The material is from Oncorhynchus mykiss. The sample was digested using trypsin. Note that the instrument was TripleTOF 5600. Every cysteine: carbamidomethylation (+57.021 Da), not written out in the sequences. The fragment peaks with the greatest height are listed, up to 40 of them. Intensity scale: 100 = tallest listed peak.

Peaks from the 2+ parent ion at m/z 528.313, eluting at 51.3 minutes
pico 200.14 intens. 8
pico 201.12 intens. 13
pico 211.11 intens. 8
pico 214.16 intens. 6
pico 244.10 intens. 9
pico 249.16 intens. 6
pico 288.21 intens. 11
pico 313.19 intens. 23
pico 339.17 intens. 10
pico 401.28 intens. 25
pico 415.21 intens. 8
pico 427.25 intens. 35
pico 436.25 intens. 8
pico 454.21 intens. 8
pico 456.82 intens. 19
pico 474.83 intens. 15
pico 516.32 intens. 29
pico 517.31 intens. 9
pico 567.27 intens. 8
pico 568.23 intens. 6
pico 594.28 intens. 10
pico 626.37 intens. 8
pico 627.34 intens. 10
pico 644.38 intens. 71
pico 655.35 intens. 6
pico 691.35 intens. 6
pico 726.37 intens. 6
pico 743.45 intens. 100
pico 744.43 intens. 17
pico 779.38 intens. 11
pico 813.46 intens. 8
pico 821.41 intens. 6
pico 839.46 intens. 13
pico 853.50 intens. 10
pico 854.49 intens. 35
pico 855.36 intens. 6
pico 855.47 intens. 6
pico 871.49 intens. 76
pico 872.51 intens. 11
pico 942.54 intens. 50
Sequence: LAQVQDLIR
Match confidence: confident
Modified residues: none; Elemental formula: C46H82N14O14; Monoisotopic mass: 1054.6135 Da; Matched intensity: 67%; Cleavages seen: 6 of 8; Organism: Oncorhynchus mykiss; Observed mass: 1054.611 Da; Stretches of unproven order: L7-R9
Matched peaks:
- b3+, 313.19
- y3+, 401.28
- y7-H2O++, 427.25
- y7++, 436.25
- y4+, 516.32
- y5-H2O+, 626.37
- y5-NH3+, 627.34
- y5+, 644.38
- b6+, 655.35
- y6+, 743.45
- y7-H2O+, 853.50
- y7-NH3+, 854.49
- y7+, 871.49
- y8+, 942.54